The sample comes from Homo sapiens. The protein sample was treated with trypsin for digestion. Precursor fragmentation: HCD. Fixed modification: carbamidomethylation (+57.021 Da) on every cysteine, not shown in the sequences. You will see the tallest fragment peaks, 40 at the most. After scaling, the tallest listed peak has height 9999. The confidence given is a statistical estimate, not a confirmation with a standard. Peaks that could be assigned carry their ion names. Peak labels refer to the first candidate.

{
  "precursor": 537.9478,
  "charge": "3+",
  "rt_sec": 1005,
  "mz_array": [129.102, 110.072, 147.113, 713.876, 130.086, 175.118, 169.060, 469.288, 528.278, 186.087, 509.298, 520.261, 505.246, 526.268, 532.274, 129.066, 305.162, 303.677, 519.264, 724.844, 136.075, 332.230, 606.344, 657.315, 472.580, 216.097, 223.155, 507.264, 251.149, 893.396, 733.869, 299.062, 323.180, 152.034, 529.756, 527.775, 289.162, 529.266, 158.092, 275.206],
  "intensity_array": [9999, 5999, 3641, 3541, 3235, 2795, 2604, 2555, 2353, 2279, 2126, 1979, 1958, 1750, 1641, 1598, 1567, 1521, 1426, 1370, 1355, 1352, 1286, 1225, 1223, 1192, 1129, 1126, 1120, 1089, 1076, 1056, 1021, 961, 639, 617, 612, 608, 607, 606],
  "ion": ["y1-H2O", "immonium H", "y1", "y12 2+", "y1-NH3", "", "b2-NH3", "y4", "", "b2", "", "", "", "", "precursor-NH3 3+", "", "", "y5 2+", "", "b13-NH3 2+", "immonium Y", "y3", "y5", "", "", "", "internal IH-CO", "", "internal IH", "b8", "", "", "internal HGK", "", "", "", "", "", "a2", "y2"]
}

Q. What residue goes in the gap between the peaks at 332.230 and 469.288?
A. A residue mass of 137.059, that of histidine (H), matches the observed gap of 137.058.

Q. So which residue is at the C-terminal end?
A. Residue: lysine (K).

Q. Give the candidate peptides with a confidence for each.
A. GQGTKEYEIHHGKK
Match confidence: very strong
Other candidates: -

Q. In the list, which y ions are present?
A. y1, y2, y3, y4, y5 and y12.